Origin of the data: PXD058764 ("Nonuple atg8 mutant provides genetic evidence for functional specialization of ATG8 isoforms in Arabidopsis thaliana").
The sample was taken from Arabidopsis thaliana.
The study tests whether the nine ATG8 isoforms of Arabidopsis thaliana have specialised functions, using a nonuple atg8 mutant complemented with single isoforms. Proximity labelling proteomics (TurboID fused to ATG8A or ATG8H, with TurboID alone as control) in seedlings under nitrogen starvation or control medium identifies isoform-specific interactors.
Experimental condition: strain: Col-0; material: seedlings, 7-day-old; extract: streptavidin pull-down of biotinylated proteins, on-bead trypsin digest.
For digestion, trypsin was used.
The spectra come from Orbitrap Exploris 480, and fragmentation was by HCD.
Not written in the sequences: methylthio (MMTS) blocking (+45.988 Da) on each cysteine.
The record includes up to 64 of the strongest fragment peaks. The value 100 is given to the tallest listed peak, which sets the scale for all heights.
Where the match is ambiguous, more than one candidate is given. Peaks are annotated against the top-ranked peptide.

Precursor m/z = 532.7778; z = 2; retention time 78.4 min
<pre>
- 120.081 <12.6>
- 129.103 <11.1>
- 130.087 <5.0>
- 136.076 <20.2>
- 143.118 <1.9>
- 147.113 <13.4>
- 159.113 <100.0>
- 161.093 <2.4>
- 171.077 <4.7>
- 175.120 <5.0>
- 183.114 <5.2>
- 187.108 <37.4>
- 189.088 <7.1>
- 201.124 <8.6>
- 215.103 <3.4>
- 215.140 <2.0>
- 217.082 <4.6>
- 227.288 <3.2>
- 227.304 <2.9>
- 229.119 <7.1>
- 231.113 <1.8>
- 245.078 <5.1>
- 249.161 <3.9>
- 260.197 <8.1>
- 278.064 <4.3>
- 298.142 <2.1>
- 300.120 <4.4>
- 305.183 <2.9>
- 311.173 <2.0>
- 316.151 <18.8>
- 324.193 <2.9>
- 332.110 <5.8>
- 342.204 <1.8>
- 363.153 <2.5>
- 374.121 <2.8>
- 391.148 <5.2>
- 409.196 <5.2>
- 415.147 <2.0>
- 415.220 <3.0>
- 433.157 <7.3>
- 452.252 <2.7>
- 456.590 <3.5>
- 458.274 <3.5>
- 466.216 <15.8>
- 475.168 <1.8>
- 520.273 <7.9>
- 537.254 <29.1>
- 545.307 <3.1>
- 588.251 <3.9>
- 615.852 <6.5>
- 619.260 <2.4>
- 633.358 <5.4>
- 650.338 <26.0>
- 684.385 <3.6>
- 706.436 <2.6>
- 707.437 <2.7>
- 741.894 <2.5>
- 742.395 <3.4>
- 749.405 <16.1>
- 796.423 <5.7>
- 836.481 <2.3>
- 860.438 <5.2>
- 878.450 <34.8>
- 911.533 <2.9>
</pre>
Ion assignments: 147.113 (y1), 260.197 (y2), 409.196 (y3), 466.216 (y4), 537.254 (y5), 650.338 (y6), 749.405 (y7), 878.450 (y8), 187.108 (b2), 316.151 (b3), 415.220 (b4), 129.103 (y1-H2O), 130.087 (y1-NH3), 860.438 (y8-H2O), 298.142 (b3-H2O), 159.113 (a2), 201.124 (int. VE-CO), 229.119 (int. VE), 278.064 (int. AGC), 324.193 (int. EVI-H2O), 342.204 (int. EVI), 391.148 (int. IAGC)
Likeliest peptide: SVEVIAGCLK
Match confidence: 99%
Alternatives: none close
Modified residues: only the fixed ones; Formula: C45H81N11O14S2; Theoretical neutral mass: 1063.5406 Da; Intensity explained: 67%; Bonds covered: 8 of 9; Residues the ladder does not order: S1-V2